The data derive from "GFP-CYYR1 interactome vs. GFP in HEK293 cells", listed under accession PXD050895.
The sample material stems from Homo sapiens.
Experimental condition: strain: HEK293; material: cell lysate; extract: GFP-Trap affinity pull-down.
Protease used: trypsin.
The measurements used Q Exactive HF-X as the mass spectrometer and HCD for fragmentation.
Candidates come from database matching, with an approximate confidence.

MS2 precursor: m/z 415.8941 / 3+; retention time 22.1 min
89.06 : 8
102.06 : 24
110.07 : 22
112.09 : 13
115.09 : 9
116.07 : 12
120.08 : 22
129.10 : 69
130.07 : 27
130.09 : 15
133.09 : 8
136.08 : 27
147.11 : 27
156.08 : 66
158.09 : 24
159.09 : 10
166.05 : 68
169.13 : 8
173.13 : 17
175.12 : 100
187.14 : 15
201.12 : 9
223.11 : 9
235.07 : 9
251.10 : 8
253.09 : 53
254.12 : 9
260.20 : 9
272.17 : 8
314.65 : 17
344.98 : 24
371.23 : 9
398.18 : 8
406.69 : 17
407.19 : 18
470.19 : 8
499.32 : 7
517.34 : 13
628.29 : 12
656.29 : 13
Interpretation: KDENEIEKLK [high]
Modifications: none
Elemental formula: C53H92N14O20
Monoisotopic mass: 1244.6612 Da
Precursor error: -0.6 ppm
Bond coverage: 3 of 9
From protein: Structural maintenance of chromosomes protein 1A (SMC1A, Q14683)
Residues: 844-853
Organism: Homo sapiens
Observed mass: 1244.660 Da
Fragment matches:
ion	m/z
immonium E	102.06
y1-H2O	129.10
y1-NH3	130.09
y1	147.11
y2	260.20
y6-H2O++	371.23
b4-NH3	470.19
y4-H2O	499.32
y4	517.34